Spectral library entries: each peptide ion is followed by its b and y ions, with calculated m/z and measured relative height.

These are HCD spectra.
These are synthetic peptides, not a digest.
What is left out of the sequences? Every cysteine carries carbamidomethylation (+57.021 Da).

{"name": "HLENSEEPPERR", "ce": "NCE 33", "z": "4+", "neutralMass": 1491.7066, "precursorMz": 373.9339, "Mz": [327.688, 251.150, 175.119, 279.161, 557.315, 392.209, 494.236, 380.193, 581.268, 331.220, 456.730, 166.114, 218.794], "rel_int": [100, 46, 41, 35, 15, 12, 11, 11, 10, 7, 6, 6, 3], "ion": ["y5++", "b2", "y1", "y4++", "y4", "y6++", "b4", "b3", "b5", "y2", "y7++", "y2++", "y5+++"]}

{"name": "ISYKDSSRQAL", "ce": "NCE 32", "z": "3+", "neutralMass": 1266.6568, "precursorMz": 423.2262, "Mz": [776.390, 661.363, 452.746, 577.794, 904.485, 534.278, 201.123, 132.102, 574.331, 568.788, 487.299, 203.139, 469.241, 533.270, 492.282], "rel_int": [100, 68, 58, 53, 47, 18, 14, 13, 13, 9, 6, 4, 3, 2, 1], "ion": ["y7", "y6", "y8++", "y10++", "y8", "y9++", "b2", "y1", "y5", "b10++", "y4", "y2", "b8++", "b9++", "b4"]}

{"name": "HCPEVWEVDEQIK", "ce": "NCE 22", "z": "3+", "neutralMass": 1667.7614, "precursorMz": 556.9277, "Mz": [623.261, 731.393, 632.325, 860.436, 809.340, 938.383, 523.761, 405.174, 524.192, 469.695, 366.200, 298.097, 1046.515, 517.298, 147.113, 260.197, 519.229, 388.255, 430.722, 262.600, 761.835, 312.134, 705.293, 1037.451, 1409.579, 641.264, 316.666, 573.295, 1152.478], "rel_int": [100, 74, 53, 51, 37, 32, 28, 26, 22, 17, 15, 14, 12, 9, 8, 5, 5, 4, 4, 3, 3, 3, 2, 2, 2, 2, 1, 1, 1], "ion": ["b5", "y6", "y5", "y7", "b6", "b7", "y8++", "b6++", "b4", "b7++", "y6++", "b2", "y8", "y4", "y1", "y2", "b8++", "y3", "y7++", "b4++", "b12++", "b5++", "b11++", "b8", "b11", "b10++", "y5++", "y9++", "b9"]}

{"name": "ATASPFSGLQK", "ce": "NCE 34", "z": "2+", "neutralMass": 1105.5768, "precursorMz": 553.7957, "Mz": [776.430, 388.719, 934.499, 863.462, 173.092, 532.309, 679.377, 331.161, 445.277, 432.235, 275.171, 147.113, 388.255, 244.129, 1035.547, 340.192, 428.214, 832.420], "rel_int": [100, 43, 39, 37, 31, 21, 18, 9, 8, 8, 7, 5, 3, 3, 1, 1, 1, 1], "ion": ["y7", "y7++", "y9", "y8", "b2", "y5", "y6", "b4", "y4", "y8++", "y2", "y1", "y3", "b3", "y10", "y6++", "b5", "b9"]}

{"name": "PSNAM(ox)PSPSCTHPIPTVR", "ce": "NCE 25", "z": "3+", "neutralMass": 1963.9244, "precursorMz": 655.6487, "Mz": [724.869, 682.425, 517.208, 798.387, 632.827, 370.172, 642.261, 299.135, 934.443, 833.906, 890.927, 185.092, 175.119, 472.288, 584.301, 676.343, 341.716, 410.245], "rel_int": [100, 27, 25, 19, 17, 12, 10, 9, 9, 9, 7, 7, 7, 6, 5, 5, 2, 2], "ion": ["y13++", "y6", "b5", "y14++", "y11++", "b4", "b12++", "b3", "y17++", "y15++", "y16++", "b2", "y1", "y4", "y10++", "y12++", "y6++", "y7++"]}

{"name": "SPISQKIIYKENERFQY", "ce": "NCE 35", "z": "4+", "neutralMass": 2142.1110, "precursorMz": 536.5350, "Mz": [182.081, 185.092, 695.344, 638.801, 985.437, 557.270, 615.988, 751.886, 856.395, 923.478, 815.933, 298.176, 653.683, 1113.532, 1276.596, 686.034, 613.309, 641.362, 742.352, 513.267, 385.208, 1389.680, 544.291, 310.140, 754.446, 879.962, 980.020, 654.686, 1502.764, 377.727, 457.208, 321.184, 586.977, 612.000], "rel_int": [100, 83, 69, 65, 58, 56, 44, 43, 40, 40, 37, 35, 29, 27, 24, 20, 18, 14, 14, 11, 11, 11, 7, 6, 6, 6, 6, 5, 3, 3, 3, 2, 2, 2], "ion": ["y1", "b2", "y10++", "y9++", "y7", "y8++", "y14+++", "y11++", "y6", "y14++", "y12++", "b3", "y15+++", "y8", "y9", "y16+++", "y4", "b6", "y5", "b5", "b4", "y10", "y12+++", "y2", "b7", "y13++", "y15++", "b16+++", "y11", "b7++", "y3", "b6++", "y13+++", "b15+++"]}

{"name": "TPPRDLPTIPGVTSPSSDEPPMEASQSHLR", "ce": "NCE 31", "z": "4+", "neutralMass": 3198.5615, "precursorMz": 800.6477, "Mz": [626.809, 991.557, 1252.610, 884.402, 878.473, 1155.557, 798.422, 1105.013, 927.464, 727.385, 175.119, 578.282, 978.442, 737.011, 792.360, 589.937, 512.294, 1058.505, 1056.487, 199.108, 680.373, 1381.653, 927.918, 496.282, 691.330, 425.262, 835.876, 640.353, 1244.700, 288.203, 243.133], "rel_int": [100, 83, 46, 41, 38, 27, 24, 22, 18, 16, 15, 13, 13, 13, 12, 10, 10, 9, 8, 8, 8, 8, 7, 7, 4, 4, 4, 4, 3, 2, 2], "ion": ["y11++", "b9", "y11", "y16++", "b8", "y10", "y7", "y21++", "y8", "y6", "y1", "y10++", "y18++", "y21+++", "y14++", "y16+++", "y4", "y9", "y20++", "b2", "b6", "y12", "y17++", "b9++", "y12++", "y3", "y15++", "y5", "b12", "y2", "y6+++"]}

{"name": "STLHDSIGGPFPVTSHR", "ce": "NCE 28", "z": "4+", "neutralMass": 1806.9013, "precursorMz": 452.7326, "Mz": [696.379, 500.258, 348.693, 641.289, 599.326, 314.171, 527.775, 868.416, 399.210, 422.227, 470.754, 175.119, 843.447, 554.257, 483.238, 189.087, 754.373, 499.264, 811.394, 434.712, 439.230, 312.178, 250.632, 333.179, 200.109, 1112.537, 540.615, 556.772, 406.201], "rel_int": [100, 49, 48, 31, 20, 19, 17, 15, 12, 10, 10, 9, 9, 7, 6, 5, 5, 5, 4, 3, 3, 3, 2, 2, 1, 1, 1, 1, 1], "ion": ["y6", "y4", "y6++", "b6", "y5", "y8+++", "y10++", "b9", "y3", "y7++", "y8++", "y1", "y7", "b5", "b10++", "b2", "b7", "y9++", "b8", "b9++", "b4", "y2", "y4++", "y9+++", "y3++", "b11", "y15+++", "b11++", "b8++"]}

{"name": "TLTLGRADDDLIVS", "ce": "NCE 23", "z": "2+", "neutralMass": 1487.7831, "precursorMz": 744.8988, "Mz": [586.301, 642.843, 205.118, 1171.595, 1284.679, 692.378, 529.759, 1058.511, 215.139, 318.202, 316.187, 1274.659, 642.393, 943.484, 1060.527, 637.833, 828.457, 1173.611, 713.430, 431.286, 429.271, 106.050, 661.340, 1383.748, 546.313], "rel_int": [100, 93, 89, 70, 66, 26, 18, 11, 8, 7, 4, 3, 2, 2, 2, 2, 2, 2, 1, 1, 1, 1, 1, 1, 1], "ion": ["b11++", "b12++", "y2", "b11", "b12", "b13++", "b10++", "b10", "b2", "y3", "b3", "y12", "b6", "b9", "y10", "y12++", "b8", "y11", "b7", "y4", "b4", "y1", "y6", "b13", "y5"]}

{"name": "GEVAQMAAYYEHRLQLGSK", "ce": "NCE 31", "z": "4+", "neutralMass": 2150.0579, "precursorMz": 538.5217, "Mz": [833.922, 768.402, 187.071, 732.883, 697.365, 615.833, 286.140, 469.780, 534.301, 897.951, 933.470, 938.553, 147.113, 291.166, 404.250, 512.604, 357.177, 1067.596, 801.494, 488.925, 532.309, 234.145, 556.284, 1230.659, 645.393, 465.246, 687.313, 485.235, 401.251, 410.891], "rel_int": [100, 99, 73, 71, 50, 40, 23, 18, 13, 12, 10, 10, 9, 8, 8, 7, 6, 6, 5, 5, 5, 4, 4, 4, 4, 4, 2, 2, 2, 1], "ion": ["y14++", "y13++", "b2", "y12++", "y11++", "y10++", "b3", "y8++", "y9++", "y15++", "y16++", "y8", "y1", "y3", "y4", "y13+++", "b4", "y9", "y7", "y12+++", "y5", "y2", "y14+++", "y10", "y6", "y11+++", "b7", "b5", "y7++", "y10+++"]}

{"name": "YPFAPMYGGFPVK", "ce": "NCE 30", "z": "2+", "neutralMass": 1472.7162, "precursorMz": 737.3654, "Mz": [995.502, 1066.539, 479.229, 1213.607, 261.123, 655.834, 408.192, 498.255, 343.234, 767.409, 604.345, 147.113, 898.449, 1131.497, 533.773, 984.428, 490.302, 1310.660, 547.324, 707.322, 246.181, 870.385, 1327.618, 576.282, 1228.550], "rel_int": [100, 30, 27, 24, 22, 21, 19, 17, 17, 11, 8, 6, 6, 5, 4, 3, 3, 3, 3, 2, 1, 1, 1, 1, 1], "ion": ["y9", "y10", "b4", "y11", "b2", "y12++", "b3", "y9++", "y3", "y7", "y6", "y1", "y8", "b10", "y10++", "b9", "y4", "y12", "y5", "b6", "y2", "b7", "b12", "b5", "b11"]}

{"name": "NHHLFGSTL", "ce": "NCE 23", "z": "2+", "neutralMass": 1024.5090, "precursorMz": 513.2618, "Mz": [447.714, 233.150, 793.374, 649.320, 132.102, 502.252, 397.191, 894.422, 524.271, 706.342, 353.675, 252.109, 389.168, 774.414, 456.240, 320.182, 377.203, 325.164, 637.356, 911.473], "rel_int": [100, 79, 51, 46, 44, 42, 39, 34, 29, 28, 18, 18, 18, 13, 10, 9, 8, 3, 3, 3], "ion": ["b8++", "y2", "b7", "b5", "y1", "b4", "b7++", "b8", "y5", "b6", "b6++", "b2", "b3", "y7", "y8++", "y3", "y4", "b5++", "y6", "y8"]}

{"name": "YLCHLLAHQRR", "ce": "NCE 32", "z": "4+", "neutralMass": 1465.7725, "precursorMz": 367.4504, "Mz": [447.275, 515.805, 390.733, 344.205, 595.820, 175.119, 397.549, 334.191, 298.672, 459.279, 667.375, 780.459, 277.155, 331.220, 230.143, 893.543, 437.185, 574.244, 652.362, 687.328], "rel_int": [100, 76, 54, 48, 42, 34, 21, 21, 8, 4, 4, 3, 2, 2, 1, 1, 1, 1, 1, 1], "ion": ["y7++", "y8++", "y6++", "y8+++", "y9++", "y1", "y9+++", "y5++", "y4++", "y3", "y5", "y6", "b2", "y2", "y3++", "y7", "b3", "b4", "y10++", "b5"]}

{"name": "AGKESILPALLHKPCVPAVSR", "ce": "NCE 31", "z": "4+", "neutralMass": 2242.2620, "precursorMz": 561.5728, "Mz": [772.940, 529.309, 586.320, 515.629, 885.461, 699.404, 265.158, 575.811, 632.353, 724.414, 688.895, 507.282, 553.324, 867.493, 386.203, 175.119, 432.257, 628.357, 473.235, 443.234, 788.408, 434.250, 459.599, 1013.556, 398.732, 857.987, 129.066, 257.161, 539.304, 361.219, 572.327, 350.205], "rel_int": [100, 86, 78, 76, 57, 49, 44, 37, 29, 23, 22, 15, 13, 13, 13, 12, 12, 12, 10, 8, 8, 8, 8, 8, 7, 7, 6, 6, 6, 6, 5, 3], "ion": ["y14++", "y5", "b6", "y14+++", "y8", "b7", "y5++", "y10++", "y11++", "y13++", "y12++", "y9++", "y15+++", "b9", "b4", "y1", "y4", "b18+++", "b5", "y8++", "y7", "b9++", "y12+++", "y9", "b8++", "b16++", "b2", "b3", "b15+++", "y3", "b16+++", "b7++"]}